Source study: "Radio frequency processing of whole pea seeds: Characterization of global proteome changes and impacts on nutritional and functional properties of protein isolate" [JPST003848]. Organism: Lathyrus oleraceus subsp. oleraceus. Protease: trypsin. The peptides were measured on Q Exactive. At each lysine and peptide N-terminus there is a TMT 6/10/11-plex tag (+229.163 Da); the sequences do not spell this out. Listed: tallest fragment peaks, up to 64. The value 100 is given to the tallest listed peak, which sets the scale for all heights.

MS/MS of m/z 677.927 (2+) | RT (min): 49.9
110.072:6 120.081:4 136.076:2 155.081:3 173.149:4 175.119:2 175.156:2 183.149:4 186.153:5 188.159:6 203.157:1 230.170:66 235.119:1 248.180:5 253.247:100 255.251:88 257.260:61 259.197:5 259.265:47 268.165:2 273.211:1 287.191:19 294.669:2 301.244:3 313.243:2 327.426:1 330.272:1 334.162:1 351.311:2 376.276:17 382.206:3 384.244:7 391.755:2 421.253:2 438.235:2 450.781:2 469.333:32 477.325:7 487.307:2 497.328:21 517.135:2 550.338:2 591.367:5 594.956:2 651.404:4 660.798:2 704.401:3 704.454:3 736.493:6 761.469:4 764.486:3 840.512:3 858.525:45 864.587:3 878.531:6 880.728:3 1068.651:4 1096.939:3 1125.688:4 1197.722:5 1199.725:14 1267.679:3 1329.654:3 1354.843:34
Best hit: GPIPGLNTK (prob. 0.35); or GPLPGINTK (prob. 0.30); or GPLPGLNTK (prob. 0.30)
Measured neutral mass: 1353.839 Da
Assigned peaks, taking the likeliest candidate: cleaved tag at 230.170 | a1 at 259.197 | int. IPG at 268.165 | b1 at 287.191 | y1 at 376.276 | int. PGLN at 382.206 | b2 at 384.244 | y6-NH3++ at 421.253 | a3 at 469.333 | y2 at 477.325 | b3 at 497.328 | y3 at 591.367 | b5 at 651.404 | y4 at 704.454 | a6 at 736.493 | y5 at 761.469 | b6 at 764.486 | y6-H2O at 840.512 | y6 at 858.525 | b7 at 878.531 | y8 at 1068.651 | parent at 1354.843